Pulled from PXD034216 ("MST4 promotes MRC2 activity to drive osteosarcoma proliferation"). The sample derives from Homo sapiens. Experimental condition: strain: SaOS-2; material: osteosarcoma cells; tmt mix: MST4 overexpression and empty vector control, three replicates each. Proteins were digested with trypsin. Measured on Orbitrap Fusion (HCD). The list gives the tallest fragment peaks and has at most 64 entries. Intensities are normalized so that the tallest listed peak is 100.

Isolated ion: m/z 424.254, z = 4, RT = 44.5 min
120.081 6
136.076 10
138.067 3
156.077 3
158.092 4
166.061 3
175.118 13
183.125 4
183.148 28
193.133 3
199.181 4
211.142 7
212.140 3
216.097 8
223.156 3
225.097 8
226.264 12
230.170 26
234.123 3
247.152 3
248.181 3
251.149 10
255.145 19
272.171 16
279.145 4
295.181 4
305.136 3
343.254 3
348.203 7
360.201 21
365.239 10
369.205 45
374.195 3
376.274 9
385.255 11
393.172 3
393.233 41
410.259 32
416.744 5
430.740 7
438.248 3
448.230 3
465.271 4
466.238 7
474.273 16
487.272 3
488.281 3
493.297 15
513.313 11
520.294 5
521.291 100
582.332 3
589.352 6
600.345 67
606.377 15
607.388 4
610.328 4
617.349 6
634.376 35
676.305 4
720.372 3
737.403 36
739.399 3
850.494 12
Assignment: (+229.16)-YQILPLHSQIPR
ID confidence: 0.99
Alternatives: n/a
Modifications: a TMT 6/10/11-plex tag on the N-terminus; Molecular formula: C76[13C]4H129N20[15N]O19; Theoretical neutral mass: 1692.9878 Da; Explained intensity: 80%; Backbone bonds with an ion: 11 of 11; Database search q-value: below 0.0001; Source protein: ATP-dependent RNA helicase A (DHX9, Q08211); Residues: 681-692; Taxon: Homo sapiens; Precursor neutral mass: 1692.987 Da; Order taken from the database: none
What each peak is: 175.118 [y1] | 272.171 [y2] | 385.255 [y3] | 193.133 [y3^2+] | 513.313 [y4] | 600.345 [y5] | 737.403 [y6] | 369.205 [y6^2+] | 850.494 [y7] | 474.273 [y8^2+] | 393.233 [b1] | 521.291 [b2] | 634.376 [b3] | 158.092 [y1-NH3] | 255.145 [y2-NH3] | 582.332 [y5-H2O] | 720.372 [y6-NH3] | 360.201 [y6-H2O^2+] | 416.744 [y7-H2O^2+] | 465.271 [y8-H2O^2+] | 617.349 [b3-NH3] | 365.239 [a1] | 493.297 [a2] | 606.377 [a3] | 183.148 [LP-CO internal] | 211.142 [LP internal] | 216.097 [SQ internal] | 223.156 [LH-CO internal] | 225.097 [HS internal] | 251.149 [LH internal] | 348.203 [PLH internal] | 466.238 [LHSQ internal] | 136.076 [immonium Y] | 230.170 [cleaved tag]